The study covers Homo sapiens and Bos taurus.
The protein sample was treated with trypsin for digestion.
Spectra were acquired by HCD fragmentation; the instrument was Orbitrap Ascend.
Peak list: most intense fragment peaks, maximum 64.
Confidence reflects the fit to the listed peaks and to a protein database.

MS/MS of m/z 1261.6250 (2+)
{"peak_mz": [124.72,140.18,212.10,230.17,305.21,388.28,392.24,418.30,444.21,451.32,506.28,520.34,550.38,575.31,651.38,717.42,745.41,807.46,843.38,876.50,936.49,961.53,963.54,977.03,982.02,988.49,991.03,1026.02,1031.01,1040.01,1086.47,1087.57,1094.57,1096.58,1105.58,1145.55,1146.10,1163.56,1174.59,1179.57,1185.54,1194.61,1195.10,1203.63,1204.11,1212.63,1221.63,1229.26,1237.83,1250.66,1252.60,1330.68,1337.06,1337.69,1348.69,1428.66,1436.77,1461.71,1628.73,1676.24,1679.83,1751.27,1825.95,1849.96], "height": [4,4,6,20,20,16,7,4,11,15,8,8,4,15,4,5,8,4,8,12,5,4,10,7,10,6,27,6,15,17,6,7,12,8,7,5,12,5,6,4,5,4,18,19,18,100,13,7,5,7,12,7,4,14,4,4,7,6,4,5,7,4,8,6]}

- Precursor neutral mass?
  Take the m/z, subtract 1.00728, multiply what remains by 2, and you get 2521.235 Da.

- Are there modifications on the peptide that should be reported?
  Yes, the peptide carries a TMTpro tag on the N-terminus, phosphorylation on S3 and a TMTpro tag on K15.

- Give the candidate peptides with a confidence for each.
  (+304.21)-SNS(+79.97)GLGGEVSGVMSK(+304.21)PNVD, probability 99%

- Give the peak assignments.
  212.10 internal PN | 305.21 whole tag | 392.24 b1 | 444.21 y4 | 506.28 b2 | 520.34 internal SK(+304.21) | 575.31 b3-H3PO4 | 651.38 internal MSK(+304.21) | 745.41 b5-H3PO4 | 843.38 b5 | 876.50 y5 | 963.54 y6 | 988.49 b8-H3PO4 | 991.03 b15-H3PO4 2+ | 1031.01 b15-H2O 2+ | 1040.01 b15 2+ | 1086.47 b8 | 1087.57 b9-H3PO4 | 1094.57 y7 | 1096.58 b17-H3PO4 2+ | 1145.55 b17 2+ | 1146.10 b18-H3PO4 2+ | 1174.59 b10-H3PO4 | 1185.54 b9 | 1195.10 b18 2+ | 1212.63 parent-H3PO4 2+ | 1250.66 y9 | 1252.60 parent-H2O 2+ | 1330.68 b12-H3PO4 | 1337.69 y10 | 1428.66 b12 | 1436.77 y11 | 1461.71 b13-H3PO4 | 1628.73 b14-H2O | 1679.83 y14 | 1849.96 y16

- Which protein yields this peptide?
  LIM domain-containing protein 1 (LIMD1, Q9UGP4, Homo sapiens), residues 314 to 332.

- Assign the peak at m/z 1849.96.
  The peak at m/z 1849.96 belongs to y16, i.e. the last 16 residues (GLGGEVSGVMSKPNVD), charge 1+.